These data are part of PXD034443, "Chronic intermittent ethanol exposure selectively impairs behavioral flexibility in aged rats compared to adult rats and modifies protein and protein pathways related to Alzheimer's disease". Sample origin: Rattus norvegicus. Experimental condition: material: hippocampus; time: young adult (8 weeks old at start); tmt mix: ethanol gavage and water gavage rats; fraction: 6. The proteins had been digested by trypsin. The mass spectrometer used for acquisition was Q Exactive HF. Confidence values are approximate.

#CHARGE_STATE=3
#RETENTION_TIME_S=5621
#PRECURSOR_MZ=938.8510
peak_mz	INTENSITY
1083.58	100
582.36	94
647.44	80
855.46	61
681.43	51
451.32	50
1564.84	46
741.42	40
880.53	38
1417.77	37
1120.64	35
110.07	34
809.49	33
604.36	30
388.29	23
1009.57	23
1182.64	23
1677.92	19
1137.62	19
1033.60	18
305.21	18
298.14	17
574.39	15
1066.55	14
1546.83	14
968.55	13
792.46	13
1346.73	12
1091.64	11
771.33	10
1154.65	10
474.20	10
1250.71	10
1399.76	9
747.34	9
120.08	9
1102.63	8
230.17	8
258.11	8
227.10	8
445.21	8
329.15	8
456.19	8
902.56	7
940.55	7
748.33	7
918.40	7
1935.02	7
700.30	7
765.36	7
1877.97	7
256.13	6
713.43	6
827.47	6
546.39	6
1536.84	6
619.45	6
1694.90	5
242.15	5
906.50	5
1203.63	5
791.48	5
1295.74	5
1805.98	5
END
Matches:
1. TLK[TMTpro]PGTMSPEAFLQEAQVMK[TMTpro] (confidence 99%)
Modifications: a TMTpro tag on K3 and a TMTpro tag on K20
Explained intensity: 61%
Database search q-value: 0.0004
From protein: Proto-oncogene tyrosine-protein kinase Src (Src, Q9WUD9)
Protein positions: 299-318
Species: Rattus norvegicus
Measured neutral mass: 2813.531 Da
Peak annotations: 582.36 y2, 647.44 b3, 681.43 y3, 451.32 y1, 1564.84 b12, 880.53 y5, 1417.77 b11, 1120.64 b8, 809.49 y4, 1009.57 y6, 1677.92 b13, 1137.62 y7, 1033.60 b7, 305.21 intact tag, 298.14 int PEA, 1546.83 b12-H2O, 792.46 y4-NH3, 1346.73 b10, 474.20 int PGTMS, 1250.71 y8, 1399.76 b11-H2O, 120.08 imm(F), 1102.63 b8-H2O, 258.11 int QE, 227.10 int PE, 445.21 int PEAF, 329.15 int QEA, 902.56 b6, 1935.02 b15, 256.13 int PGT, 546.39 int LK[TMTpro], 1536.84 a12, 619.45 a3, 1694.90 y12, 242.15 int LQ, 791.48 y4-H2O, 1805.98 b14